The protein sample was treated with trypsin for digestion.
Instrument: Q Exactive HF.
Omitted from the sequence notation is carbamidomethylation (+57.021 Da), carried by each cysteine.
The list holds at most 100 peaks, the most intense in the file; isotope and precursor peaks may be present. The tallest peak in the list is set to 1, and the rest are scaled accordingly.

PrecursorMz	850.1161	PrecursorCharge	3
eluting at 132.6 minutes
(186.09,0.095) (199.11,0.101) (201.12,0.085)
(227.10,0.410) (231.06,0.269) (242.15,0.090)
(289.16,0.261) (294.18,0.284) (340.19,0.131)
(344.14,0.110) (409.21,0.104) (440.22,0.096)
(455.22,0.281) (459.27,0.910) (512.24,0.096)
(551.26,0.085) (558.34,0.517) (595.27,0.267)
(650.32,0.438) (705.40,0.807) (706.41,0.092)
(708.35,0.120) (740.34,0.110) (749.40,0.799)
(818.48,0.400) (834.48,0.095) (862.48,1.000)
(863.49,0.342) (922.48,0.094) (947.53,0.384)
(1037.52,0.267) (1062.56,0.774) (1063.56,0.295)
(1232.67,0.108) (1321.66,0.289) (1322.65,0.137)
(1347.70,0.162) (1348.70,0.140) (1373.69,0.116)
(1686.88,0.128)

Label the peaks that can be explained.
186.09 is GQ internal; 199.11 is PE-CO internal; 227.10 is PE internal; 289.16 is y2; 340.19 is IPE internal; 455.22 is PELD internal; 459.27 is y4; 512.24 is PELDG internal; 551.26 is b5; 558.34 is y5; 650.32 is b6; 705.40 is y6; 706.41 is y6 iso1; 749.40 is b7; 818.48 is y7; 834.48 is a8; 862.48 is b8; 863.49 is b8 iso1; 922.48 is b17(2+); 947.53 is y8; 1062.56 is y9; 1063.56 is y9 iso1; 1232.67 is y11; 1347.70 is y12; 1348.70 is y12 iso1; 1373.69 is b13; 1686.88 is y15

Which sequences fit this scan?
IHDGQVVIPELDGLDELFVGINR
Conf.: 0.99
Lower-ranked matches: none in contention

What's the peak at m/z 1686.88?
Identity of m/z 1686.88: y15 - the last 15 residues (PELDGLDELFVGINR), charge 1+.